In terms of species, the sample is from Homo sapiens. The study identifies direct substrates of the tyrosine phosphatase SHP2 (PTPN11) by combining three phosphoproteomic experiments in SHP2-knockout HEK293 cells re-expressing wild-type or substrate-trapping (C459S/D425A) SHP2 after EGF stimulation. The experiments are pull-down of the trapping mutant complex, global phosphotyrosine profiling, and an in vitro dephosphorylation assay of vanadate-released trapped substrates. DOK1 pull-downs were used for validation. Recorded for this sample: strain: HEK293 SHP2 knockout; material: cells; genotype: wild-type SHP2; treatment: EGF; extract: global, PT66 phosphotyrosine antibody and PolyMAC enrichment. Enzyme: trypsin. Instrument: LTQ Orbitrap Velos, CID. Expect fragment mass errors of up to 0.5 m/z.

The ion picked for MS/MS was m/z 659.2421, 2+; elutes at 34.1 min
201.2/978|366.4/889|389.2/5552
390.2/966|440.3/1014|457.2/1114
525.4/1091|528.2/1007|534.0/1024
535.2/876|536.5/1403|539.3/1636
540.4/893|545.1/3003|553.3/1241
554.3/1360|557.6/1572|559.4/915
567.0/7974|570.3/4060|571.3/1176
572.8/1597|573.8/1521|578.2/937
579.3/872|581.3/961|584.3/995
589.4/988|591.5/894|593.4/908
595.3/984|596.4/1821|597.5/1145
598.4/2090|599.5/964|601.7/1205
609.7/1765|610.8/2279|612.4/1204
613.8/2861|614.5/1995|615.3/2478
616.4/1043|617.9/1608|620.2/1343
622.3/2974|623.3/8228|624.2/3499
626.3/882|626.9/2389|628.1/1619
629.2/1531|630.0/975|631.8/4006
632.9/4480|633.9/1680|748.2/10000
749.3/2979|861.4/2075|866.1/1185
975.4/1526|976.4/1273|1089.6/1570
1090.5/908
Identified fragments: 632.9 (y3 +Y(ph)Y(ph)K); 748.2 (y4 +D); 861.4 (y5 +I); 975.4 (y6 +N); 1089.6 (y7 +N); 545.1 (y7^2); 601.7 (y8^2 +I); 457.2 (b4); 570.3 (b5 +I); 440.3 (b4-NH3); 553.3 (b5-NH3); 201.2 (a2); 571.3 (b5+i); 633.9 (y3+i); 749.3 (y4+i); 1090.5 (y7+i)
Ranking:
* DINNIDY(ph)Y(ph)K (0.99)
Modified residues: phosphorylation on Y7 and phosphorylation on Y8
Formula: C52H78N12O24P2
Precursor mass error: -2.3 ppm
Share of listed intensity explained: 30%
Backbone bonds with an ion: 6 of 8
Species: Homo sapiens